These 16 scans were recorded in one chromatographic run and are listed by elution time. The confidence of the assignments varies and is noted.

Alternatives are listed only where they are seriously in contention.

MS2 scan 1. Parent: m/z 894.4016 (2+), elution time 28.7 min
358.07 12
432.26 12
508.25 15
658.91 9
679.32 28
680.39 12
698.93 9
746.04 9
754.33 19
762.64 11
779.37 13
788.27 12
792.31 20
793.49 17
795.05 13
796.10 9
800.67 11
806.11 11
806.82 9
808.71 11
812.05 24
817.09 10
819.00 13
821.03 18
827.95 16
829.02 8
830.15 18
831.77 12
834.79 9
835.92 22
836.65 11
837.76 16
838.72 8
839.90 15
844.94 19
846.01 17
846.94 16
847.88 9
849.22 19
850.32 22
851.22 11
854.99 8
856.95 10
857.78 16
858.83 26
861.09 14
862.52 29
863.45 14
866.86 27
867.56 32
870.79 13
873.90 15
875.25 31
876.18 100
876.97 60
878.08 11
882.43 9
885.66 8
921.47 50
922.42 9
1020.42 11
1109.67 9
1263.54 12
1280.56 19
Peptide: M[Dioxidation]TNGAM[Oxidation]NVEIGNPTYK (unlikely, 35%)
Observed mass: 1786.789 Da
Assignments: y4 = 508.25 | y6 = 679.32 | y6 M+1 = 680.39 | y14++ = 762.64 | y7 = 792.31 | b8-H2O = 849.22 | b8-NH3 = 850.32 | b8-NH3 M+1 = 851.22 | b8 = 867.56 | precursor-H2O++ = 885.66 | y8 = 921.47 | y8 M+1 = 922.42 | y9 = 1020.42 | b12-NH3 or y11-H2O = 1263.54 | b12 = 1280.56

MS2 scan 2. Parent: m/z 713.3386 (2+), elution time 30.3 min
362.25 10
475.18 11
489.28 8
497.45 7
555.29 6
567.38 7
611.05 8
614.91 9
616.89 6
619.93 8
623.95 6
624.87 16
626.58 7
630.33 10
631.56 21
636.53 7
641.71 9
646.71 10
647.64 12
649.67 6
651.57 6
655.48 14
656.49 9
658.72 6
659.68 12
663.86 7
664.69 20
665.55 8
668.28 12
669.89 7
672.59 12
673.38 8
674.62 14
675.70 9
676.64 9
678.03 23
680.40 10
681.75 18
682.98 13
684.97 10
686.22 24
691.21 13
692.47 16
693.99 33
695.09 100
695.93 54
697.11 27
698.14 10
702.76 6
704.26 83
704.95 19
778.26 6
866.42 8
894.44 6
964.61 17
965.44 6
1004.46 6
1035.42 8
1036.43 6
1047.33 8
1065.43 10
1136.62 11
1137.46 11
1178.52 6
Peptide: SW[Oxidation]TAADM[Oxidation]AAQITK (probable, 90%)
Modifications: oxidation on W2 and oxidation on M7; Theoretical neutral mass: 1424.6606 Da; Precursor error: +1.4 ppm; Observed mass: 1424.663 Da
Assignments: y4 = 489.28 | b6-H2O = 630.33 | y6 = 631.56 | y12++ = 669.89 | precursor-H2O++ = 704.26 | b8 = 866.42 | y9 = 964.61 | y9 M+1 = 965.44 | b10 = 1065.43 | y11 = 1136.62 | b11 = 1178.52

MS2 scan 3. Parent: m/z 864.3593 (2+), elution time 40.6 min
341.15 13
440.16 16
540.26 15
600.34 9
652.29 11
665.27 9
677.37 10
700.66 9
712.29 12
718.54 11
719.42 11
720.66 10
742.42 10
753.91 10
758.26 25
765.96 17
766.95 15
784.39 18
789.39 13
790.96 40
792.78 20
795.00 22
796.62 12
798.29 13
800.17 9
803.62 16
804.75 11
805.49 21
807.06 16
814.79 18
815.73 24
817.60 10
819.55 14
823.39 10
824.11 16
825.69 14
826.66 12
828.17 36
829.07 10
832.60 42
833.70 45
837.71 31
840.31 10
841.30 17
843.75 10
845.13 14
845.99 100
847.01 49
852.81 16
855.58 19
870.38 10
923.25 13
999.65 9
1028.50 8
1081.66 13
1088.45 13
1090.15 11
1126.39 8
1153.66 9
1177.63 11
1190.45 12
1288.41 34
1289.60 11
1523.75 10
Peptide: NILVSDM[Oxidation]EM[Dioxidation]NEQQE (unlikely, 25%)
Observed mass: 1726.704 Da
Assignments: b3 = 341.15 | b4 = 440.16 | b7 = 789.39 | precursor-H2O++ = 855.58 | b10-H2O = 1177.63 | y10 = 1288.41 | y10 M+1 = 1289.60

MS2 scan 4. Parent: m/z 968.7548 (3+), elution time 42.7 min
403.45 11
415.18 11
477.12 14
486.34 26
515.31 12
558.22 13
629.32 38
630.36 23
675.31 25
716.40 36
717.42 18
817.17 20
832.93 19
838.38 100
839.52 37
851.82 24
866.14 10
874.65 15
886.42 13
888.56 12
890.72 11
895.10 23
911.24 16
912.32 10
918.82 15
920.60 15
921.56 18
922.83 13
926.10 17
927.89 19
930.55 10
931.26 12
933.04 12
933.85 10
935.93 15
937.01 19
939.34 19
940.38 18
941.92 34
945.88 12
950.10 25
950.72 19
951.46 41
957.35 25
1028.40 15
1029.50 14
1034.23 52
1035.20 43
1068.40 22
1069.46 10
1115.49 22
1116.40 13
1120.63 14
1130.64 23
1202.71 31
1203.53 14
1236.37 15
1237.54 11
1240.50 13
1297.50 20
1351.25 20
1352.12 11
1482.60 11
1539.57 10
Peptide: LGEDPYYTEN[Deamidated]GGGQGYSSGPGTSPEAQGK (probable, 90%)
Modifications: deamidation on N10; Theoretical neutral mass: 2903.2370 Da; Precursor error: +1.9 ppm; Species: Homo sapiens; Observed mass: 2903.243 Da
Assignments: b4 = 415.18 | y10++ = 486.34 | y12++ = 558.22 | y6 = 629.32 | b6 = 675.31 | y7 = 716.40 | y7 M+1 = 717.42 | y18++ = 832.93 | b7 = 838.38 | b7 M+1 = 839.52 | b16++ = 851.82 | b17-H2O++ = 886.42 | y20++ = 918.82 | b8 or b18++ = 939.34 | y11 = 1028.40 | y22++ = 1034.23 | b9 = 1068.40 | b9 M+1 = 1069.46 | y12 = 1115.49 | y12 M+1 = 1116.40 | y13 = 1202.71 | y13 M+1 = 1203.53 | b11 = 1240.50 | b12 = 1297.50 | b27++ = 1351.25 | b14 = 1482.60 | b15 = 1539.57

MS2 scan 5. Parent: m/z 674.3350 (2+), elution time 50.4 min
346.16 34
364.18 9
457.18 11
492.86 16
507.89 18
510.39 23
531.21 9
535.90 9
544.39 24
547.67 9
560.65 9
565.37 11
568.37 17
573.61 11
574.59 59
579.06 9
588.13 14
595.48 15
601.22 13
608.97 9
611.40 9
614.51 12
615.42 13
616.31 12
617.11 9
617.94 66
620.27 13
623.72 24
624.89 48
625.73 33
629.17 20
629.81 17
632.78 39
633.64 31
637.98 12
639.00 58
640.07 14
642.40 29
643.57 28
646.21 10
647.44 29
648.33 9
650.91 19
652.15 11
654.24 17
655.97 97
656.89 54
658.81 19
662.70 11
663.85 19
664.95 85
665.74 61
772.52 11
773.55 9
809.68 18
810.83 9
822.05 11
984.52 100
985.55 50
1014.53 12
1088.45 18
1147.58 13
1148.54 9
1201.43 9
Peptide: ISM[Dioxidation]PDFDLHLK (probable, 90%)
Modifications: dioxidation on M3; Theoretical neutral mass: 1346.6540 Da; Precursor error: +1.0 ppm; Species: Homo sapiens; Observed mass: 1346.655 Da
Assignments: b3-H2O = 346.16 | b3 = 364.18 | y8++ = 492.86 | y4 = 510.39 | y9++ = 574.59 | y10++ = 617.94 | precursor-H2O++ = 664.95 | y6 = 772.52 | y8 = 984.52 | y8 M+1 = 985.55 | b9 = 1088.45 | y9 = 1147.58 | y9 M+1 = 1148.54

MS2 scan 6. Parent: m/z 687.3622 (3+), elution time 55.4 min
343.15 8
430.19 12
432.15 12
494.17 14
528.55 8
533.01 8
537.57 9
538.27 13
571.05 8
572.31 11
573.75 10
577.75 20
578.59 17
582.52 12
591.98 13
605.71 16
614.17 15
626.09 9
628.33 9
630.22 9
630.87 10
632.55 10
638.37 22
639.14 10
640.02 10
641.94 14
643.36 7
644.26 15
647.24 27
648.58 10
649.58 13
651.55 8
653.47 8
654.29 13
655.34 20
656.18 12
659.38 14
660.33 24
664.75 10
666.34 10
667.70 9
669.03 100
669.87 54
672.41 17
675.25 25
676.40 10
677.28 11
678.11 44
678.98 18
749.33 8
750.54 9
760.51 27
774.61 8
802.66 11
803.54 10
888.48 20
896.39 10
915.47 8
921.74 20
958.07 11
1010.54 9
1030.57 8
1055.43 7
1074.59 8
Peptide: TVLM[Oxidation]NP[Oxidation]NIASVQTNEVGLK (unlikely, 35%)
Observed mass: 2059.065 Da
Assignments: y9++ or b9++ = 494.17 | b10++ or y10++ = 537.57 | y6 = 659.38 | y13-H2O++ = 678.11 | y7 = 760.51 | y8 = 888.48 | b8 = 915.47 | b10-H2O = 1055.43 | y10 = 1074.59

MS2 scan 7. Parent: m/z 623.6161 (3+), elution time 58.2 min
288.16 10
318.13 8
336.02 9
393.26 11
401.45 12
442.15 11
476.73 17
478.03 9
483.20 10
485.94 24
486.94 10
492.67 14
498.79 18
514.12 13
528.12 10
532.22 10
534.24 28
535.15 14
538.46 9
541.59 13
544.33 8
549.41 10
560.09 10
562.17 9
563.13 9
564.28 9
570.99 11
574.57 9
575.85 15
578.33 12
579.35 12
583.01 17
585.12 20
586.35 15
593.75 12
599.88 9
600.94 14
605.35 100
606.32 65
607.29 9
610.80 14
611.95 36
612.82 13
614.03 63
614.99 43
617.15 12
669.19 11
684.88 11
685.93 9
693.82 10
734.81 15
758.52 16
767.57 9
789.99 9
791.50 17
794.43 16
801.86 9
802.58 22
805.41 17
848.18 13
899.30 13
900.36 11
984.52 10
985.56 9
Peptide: M[Dioxidation]TAFDADDPATDNALLR (probable, 85%)
Modifications: dioxidation on M1; Theoretical neutral mass: 1867.8258 Da; Precursor error: +0.4 ppm; Species: Homo sapiens; Observed mass: 1867.826 Da
Assignments: y2 = 288.16 | b3-H2O = 318.13 | b3 = 336.02 | y3 = 401.45 | b4 = 483.20 | y9++ = 485.94 | b9++ = 498.79 | b10++ or y10-H2O++ = 534.24 | y11++ = 600.94 | b6 = 669.19 | y13++ = 693.82 | b14++ = 734.81 | y14++ = 767.57 | b15++ = 791.50 | y7 = 802.58 | b16++ = 848.18 | b8 = 899.30

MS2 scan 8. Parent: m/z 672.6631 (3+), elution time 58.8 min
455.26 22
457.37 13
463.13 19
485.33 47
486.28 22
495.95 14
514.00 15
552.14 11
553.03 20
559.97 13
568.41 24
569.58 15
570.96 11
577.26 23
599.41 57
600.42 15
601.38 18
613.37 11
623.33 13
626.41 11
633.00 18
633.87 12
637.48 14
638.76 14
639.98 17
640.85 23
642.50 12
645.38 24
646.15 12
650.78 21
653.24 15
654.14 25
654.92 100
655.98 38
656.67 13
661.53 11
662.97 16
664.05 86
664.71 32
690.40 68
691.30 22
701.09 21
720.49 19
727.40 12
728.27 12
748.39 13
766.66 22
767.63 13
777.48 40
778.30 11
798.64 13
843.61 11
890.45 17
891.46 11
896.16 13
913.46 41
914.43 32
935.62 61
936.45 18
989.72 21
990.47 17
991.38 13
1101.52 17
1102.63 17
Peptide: DM[Dioxidation]ALNIGNEIDAQNPQIK (probable, 85%)
Modifications: dioxidation on M2; Theoretical neutral mass: 2014.9630 Da; Precursor error: +2.2 ppm; Species: Homo sapiens; Observed mass: 2014.967 Da
Assignments: b4 = 463.13 | y4 = 485.33 | b9++ = 495.95 | y9++ = 514.00 | b5 = 577.26 | y5 = 599.41 | y5 M+1 = 600.42 | b12++ = 645.38 | y12++ = 664.05 | b6 = 690.40 | b6 M+1 = 691.30 | y13++ = 720.49 | y6 = 727.40 | b14++ = 766.66 | y14++ = 777.48 | y8 = 913.46 | b17++ = 935.62

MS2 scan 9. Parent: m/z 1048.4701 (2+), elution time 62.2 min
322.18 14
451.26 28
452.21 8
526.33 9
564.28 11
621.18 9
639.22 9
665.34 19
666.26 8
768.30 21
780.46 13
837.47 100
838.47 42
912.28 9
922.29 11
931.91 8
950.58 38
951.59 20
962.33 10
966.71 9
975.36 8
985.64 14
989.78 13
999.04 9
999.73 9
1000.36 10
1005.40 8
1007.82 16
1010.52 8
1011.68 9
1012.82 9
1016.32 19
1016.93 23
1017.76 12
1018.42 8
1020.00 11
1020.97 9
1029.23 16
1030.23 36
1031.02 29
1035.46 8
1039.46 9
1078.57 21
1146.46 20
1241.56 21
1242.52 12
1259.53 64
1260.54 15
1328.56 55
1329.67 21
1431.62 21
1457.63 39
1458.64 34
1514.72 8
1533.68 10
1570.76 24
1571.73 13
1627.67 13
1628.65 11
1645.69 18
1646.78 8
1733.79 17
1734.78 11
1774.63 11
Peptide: M[Oxidation]SQYLESM[Dioxidation]QIGDTIEFR (probable, 90%)
Modifications: oxidation on M1 and dioxidation on M8; Theoretical neutral mass: 2094.9238 Da; Precursor error: +0.9 ppm; Species: Homo sapiens; Observed mass: 2094.926 Da
Assignments: y2 = 322.18 | y3 = 451.26 | y3 M+1 = 452.21 | b4 = 526.33 | y4 = 564.28 | b5-H2O or y10++ = 621.18 | b5 = 639.22 | y5 = 665.34 | y5 M+1 = 666.26 | b6 = 768.30 | y6 = 780.46 | y7 = 837.47 | y7 M+1 = 838.47 | y15++ = 931.91 | y8 = 950.58 | y8 M+1 = 951.59 | y16++ = 975.36 | b8-H2O = 1000.36 | b8 = 1018.42 | precursor-H2O++ = 1039.46 | y9 = 1078.57 | b9 = 1146.46 | y10 or b10-H2O = 1241.56 | b10 = 1259.53 | b10 M+1 = 1260.54 | y11 = 1328.56 | y11 M+1 = 1329.67 | b12 = 1431.62 | y12 = 1457.63 | y12 M+1 = 1458.64 | y13 = 1570.76 | y13 M+1 = 1571.73 | b14-H2O = 1627.67 | b14 = 1645.69 | b14 M+1 = 1646.78 | y14 = 1733.79 | y14 M+1 = 1734.78 | b15 = 1774.63

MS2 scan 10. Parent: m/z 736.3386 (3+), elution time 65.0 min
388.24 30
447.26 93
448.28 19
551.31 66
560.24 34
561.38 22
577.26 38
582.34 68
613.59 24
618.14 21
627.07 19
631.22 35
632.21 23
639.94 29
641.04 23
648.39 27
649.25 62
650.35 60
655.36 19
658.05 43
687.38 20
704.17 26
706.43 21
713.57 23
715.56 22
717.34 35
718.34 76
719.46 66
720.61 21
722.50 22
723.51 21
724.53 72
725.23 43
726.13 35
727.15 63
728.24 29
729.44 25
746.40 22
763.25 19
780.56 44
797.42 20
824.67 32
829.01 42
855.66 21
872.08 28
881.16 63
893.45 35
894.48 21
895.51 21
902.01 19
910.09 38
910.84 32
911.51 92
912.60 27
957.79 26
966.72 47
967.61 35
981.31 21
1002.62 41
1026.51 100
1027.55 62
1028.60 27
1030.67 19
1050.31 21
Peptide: IM[Dioxidation]NGEADAM[Oxidation]SLDGGFVYIAGK (likely, 80%)
Observed mass: 2205.994 Da
Assignments: y4 = 388.24 | y5 = 551.31 | b5 = 577.26 | b11-H2O++ = 582.34 | b12-H2O++ = 639.94 | b12++ = 649.25 | y6 = 650.35 | y13++ = 687.38 | b7 = 763.25 | y15++ = 780.56 | y7 = 797.42 | b16++ = 829.01 | y9-H2O = 893.45 | b17++ = 910.84 | y9 = 911.51 | y9 M+1 = 912.60 | b9 = 981.31 | b19++ = 1002.62 | y10 = 1026.51 | y10 M+1 = 1027.55

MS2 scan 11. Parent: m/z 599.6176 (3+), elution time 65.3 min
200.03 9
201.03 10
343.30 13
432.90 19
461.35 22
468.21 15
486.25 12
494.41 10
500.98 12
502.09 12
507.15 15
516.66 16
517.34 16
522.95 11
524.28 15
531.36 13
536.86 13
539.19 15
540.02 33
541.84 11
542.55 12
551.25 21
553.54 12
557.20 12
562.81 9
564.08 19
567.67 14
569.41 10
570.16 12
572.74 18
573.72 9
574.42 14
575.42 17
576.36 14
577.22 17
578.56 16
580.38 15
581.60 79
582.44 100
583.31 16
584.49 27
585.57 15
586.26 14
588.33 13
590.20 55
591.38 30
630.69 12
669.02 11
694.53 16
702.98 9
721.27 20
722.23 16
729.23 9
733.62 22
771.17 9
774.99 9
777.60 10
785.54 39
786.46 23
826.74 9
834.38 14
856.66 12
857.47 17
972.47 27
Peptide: SM[Dioxidation]TPAQADLEFLENAK (unlikely, 35%)
Observed mass: 1795.831 Da
Assignments: y4 = 461.35 | y9++ = 540.02 | y5 = 574.42 | y10++ = 575.42 | b12++ = 669.02 | y6 = 721.27 | b13++ = 733.62 | b8 = 834.38

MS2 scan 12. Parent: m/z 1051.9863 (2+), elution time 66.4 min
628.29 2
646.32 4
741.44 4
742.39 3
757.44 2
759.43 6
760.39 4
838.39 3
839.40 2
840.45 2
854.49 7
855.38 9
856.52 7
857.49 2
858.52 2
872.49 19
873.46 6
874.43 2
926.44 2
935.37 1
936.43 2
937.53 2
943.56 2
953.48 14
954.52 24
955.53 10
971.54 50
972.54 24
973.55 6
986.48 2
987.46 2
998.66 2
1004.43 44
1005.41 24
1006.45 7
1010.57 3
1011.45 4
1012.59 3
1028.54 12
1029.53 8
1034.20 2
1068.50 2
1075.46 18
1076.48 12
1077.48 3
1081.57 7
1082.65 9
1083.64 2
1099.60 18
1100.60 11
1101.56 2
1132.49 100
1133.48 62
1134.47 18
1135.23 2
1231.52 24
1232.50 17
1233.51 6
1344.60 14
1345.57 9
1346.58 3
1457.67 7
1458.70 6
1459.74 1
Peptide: DSNTDILLVGAPM[Oxidation]YM[Dioxidation]GTEK (unlikely, 35%)
Observed mass: 2101.958 Da
Assignments: b6-H2O = 628.29 | b6 = 646.32 | b7-H2O = 741.44 | b7 = 759.43 | y6 = 760.39 | b8-H2O = 854.49 | b8-NH3 = 855.38 | b8 = 872.49 | b8 M+1 = 873.46 | b9-H2O = 953.48 | b9-NH3 = 954.52 | b9-NH3 M+1 = 955.53 | b9 = 971.54 | b9 M+1 = 972.54 | y8 = 1004.43 | y8 M+1 = 1005.41 | b10-H2O = 1010.57 | b10-NH3 = 1011.45 | b10 = 1028.54 | b10 M+1 = 1029.53 | y9 = 1075.46 | y9 M+1 = 1076.48 | b11-H2O = 1081.57 | b11-NH3 = 1082.65 | b11-NH3 M+1 = 1083.64 | b11 = 1099.60 | b11 M+1 = 1100.60 | y10 = 1132.49 | y10 M+1 = 1133.48 | y11 = 1231.52 | y11 M+1 = 1232.50 | y12 = 1344.60 | y12 M+1 = 1345.57 | y13 = 1457.67 | y13 M+1 = 1458.70

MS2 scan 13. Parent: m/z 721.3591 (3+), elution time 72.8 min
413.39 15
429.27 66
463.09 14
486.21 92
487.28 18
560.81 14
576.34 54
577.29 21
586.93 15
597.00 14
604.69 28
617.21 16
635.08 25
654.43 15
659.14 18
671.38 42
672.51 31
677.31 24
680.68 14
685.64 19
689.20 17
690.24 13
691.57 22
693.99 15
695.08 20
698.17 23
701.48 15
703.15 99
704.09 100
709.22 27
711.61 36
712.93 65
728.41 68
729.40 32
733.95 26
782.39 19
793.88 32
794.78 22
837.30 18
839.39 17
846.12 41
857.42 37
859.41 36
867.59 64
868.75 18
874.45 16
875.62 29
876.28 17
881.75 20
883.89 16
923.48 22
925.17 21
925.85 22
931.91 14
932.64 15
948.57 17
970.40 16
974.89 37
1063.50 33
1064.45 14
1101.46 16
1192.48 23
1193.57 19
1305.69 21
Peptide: WLLYP[Oxidation]M[Oxidation]QVELEGGQGPGQK (likely, 70%)
Observed mass: 2161.055 Da
Assignments: b3 = 413.39 | y4 = 429.27 | y5 = 486.21 | y5 M+1 = 487.28 | b4 = 576.34 | b4 M+1 = 577.29 | b9++ = 597.00 | y7 = 671.38 | y8 = 728.41 | y8 M+1 = 729.40 | y15++ = 793.88 | b14++ or y9-H2O = 839.39 | y9 = 857.42 | b15++ = 867.59 | y16++ = 875.62 | y17++ = 931.91 | y10 = 970.40 | b8 = 1063.50 | b8 M+1 = 1064.45 | b10 = 1305.69

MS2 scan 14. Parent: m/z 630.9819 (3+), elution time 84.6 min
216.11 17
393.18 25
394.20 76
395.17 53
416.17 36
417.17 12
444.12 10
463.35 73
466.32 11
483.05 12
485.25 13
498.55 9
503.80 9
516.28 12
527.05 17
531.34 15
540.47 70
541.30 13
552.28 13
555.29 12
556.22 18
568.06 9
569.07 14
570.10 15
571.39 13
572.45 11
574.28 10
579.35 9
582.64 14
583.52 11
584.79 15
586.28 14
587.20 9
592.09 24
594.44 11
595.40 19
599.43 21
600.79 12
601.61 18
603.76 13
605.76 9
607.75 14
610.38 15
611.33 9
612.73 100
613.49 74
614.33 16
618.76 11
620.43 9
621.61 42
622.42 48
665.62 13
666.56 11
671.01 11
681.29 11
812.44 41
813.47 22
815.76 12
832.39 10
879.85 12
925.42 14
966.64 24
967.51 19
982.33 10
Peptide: not identified
Observed mass: 1889.924 Da

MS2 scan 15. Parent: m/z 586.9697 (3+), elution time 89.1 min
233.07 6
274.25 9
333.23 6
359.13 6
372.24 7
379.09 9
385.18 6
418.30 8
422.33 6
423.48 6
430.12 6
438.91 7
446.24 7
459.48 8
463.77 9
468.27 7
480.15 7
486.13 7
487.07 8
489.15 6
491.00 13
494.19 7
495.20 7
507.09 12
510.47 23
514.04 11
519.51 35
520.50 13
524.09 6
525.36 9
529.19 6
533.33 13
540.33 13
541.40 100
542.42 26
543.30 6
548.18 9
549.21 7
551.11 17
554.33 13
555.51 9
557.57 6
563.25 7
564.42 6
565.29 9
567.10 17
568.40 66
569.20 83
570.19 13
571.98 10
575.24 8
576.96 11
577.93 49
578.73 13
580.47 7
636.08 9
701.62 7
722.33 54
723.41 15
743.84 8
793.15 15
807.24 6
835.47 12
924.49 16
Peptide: EPAAEIEALLGM[Dioxidation]DLVR (possible, 40%)
Observed mass: 1757.887 Da
Assignments: y2 = 274.25 | y5++ = 333.23 | y7++ = 418.30 | b5-H2O = 480.15 | y9++ or b10-H2O++ = 510.47 | b10++ = 519.51 | b11++ = 548.18 | y10++ = 575.24 | y6 = 722.33 | y6 M+1 = 723.41 | b15++ = 793.15 | y7 = 835.47 | b9 = 924.49

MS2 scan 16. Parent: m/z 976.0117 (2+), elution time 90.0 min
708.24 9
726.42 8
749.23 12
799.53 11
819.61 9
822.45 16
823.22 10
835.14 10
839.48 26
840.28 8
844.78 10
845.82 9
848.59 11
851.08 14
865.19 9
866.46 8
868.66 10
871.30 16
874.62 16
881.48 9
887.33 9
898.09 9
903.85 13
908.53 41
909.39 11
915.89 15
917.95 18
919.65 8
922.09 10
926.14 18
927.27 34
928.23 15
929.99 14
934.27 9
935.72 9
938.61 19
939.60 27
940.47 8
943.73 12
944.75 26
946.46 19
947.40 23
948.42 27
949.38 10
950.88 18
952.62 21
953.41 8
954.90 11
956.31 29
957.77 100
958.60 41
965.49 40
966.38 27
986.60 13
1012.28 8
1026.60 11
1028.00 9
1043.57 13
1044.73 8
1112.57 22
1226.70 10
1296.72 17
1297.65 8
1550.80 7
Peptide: TQLVNVAIFGPPWM[Dioxidation]AFK (unlikely, 25%); alternatively TQLVNVAIFGPPW[Dioxidation]MAFK (unlikely, 10%)
Too few site-determining ions to place the modification firmly.
Observed mass: 1950.009 Da
Assignments for the first candidate: b7 = 726.42 | b8 = 839.48 | b8 M+1 = 840.28 | y7 = 908.53 | y7 M+1 = 909.39 | y8-NH3 = 948.42 | y8-NH3 M+1 = 949.38 | y8 = 965.49 | y8 M+1 = 966.38 | b9 = 986.60 | b10-NH3 = 1026.60 | b10 = 1043.57 | b10 M+1 = 1044.73 | y9 = 1112.57 | y11 = 1296.72 | y11 M+1 = 1297.65

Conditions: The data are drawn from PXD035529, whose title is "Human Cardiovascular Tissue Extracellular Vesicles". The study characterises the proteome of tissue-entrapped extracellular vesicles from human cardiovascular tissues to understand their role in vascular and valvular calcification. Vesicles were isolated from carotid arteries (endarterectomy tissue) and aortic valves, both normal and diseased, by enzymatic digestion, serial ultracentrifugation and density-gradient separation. The proteins had been digested by trypsin. Instrument = Orbitrap Fusion Lumos; fragmentation = CID. The fragment scans are low resolution (about ±0.5 m/z).